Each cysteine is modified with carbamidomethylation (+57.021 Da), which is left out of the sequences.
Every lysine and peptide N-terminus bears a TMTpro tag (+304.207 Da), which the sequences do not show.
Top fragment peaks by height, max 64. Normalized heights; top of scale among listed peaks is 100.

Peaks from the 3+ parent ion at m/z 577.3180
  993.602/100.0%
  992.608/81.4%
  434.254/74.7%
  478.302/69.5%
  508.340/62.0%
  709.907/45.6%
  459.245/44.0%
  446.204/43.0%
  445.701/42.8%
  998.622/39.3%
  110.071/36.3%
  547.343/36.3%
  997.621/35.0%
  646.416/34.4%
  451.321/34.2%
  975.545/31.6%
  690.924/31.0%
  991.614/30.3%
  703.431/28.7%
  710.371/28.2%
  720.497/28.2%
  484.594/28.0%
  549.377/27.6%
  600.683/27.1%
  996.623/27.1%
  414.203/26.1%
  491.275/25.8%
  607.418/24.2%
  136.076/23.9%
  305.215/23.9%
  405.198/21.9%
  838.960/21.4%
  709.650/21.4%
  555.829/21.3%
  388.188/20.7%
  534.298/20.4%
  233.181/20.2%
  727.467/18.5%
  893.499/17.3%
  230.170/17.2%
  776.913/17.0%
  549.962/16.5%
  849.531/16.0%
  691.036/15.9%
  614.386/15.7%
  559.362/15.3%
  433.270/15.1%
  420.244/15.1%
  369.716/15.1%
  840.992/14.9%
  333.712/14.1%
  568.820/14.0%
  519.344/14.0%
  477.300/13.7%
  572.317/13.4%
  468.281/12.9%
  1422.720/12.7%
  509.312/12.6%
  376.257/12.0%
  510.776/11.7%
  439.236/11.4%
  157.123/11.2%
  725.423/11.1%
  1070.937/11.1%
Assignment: EHM[Oxidation]GDILYK [99%]
PTMs: oxidation on M3; Chemical formula: C65[13C]14H126N14[15N]4O22S; Mass error: -2.6 ppm; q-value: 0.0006; Organism: Homo sapiens; Measured neutral mass: 1728.932 Da; Residues the ladder does not order: H2-G4
Marked peaks:
immonium H	110.07
immonium Y	136.08
tag ion	305.22
b4^2	388.19
b1	434.25
b5^2	445.70
b5^2 iso1	446.20
y1	451.32
y5^2	478.30
y2	614.39
y3	727.47

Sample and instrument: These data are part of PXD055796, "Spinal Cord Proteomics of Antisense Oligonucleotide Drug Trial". In terms of species, the sample is from Homo sapiens. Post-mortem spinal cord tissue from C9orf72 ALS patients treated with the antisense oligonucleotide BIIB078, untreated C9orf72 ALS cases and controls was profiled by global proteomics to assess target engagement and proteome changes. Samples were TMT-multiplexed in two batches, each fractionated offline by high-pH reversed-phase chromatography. Sample conditions: run type: fraction series; material: spinal cord tissue; extract: high-pH reversed-phase peptide fraction; fraction: 87. Proteins were digested with trypsin. MS2 spectra: HCD, acquired on Orbitrap Astral.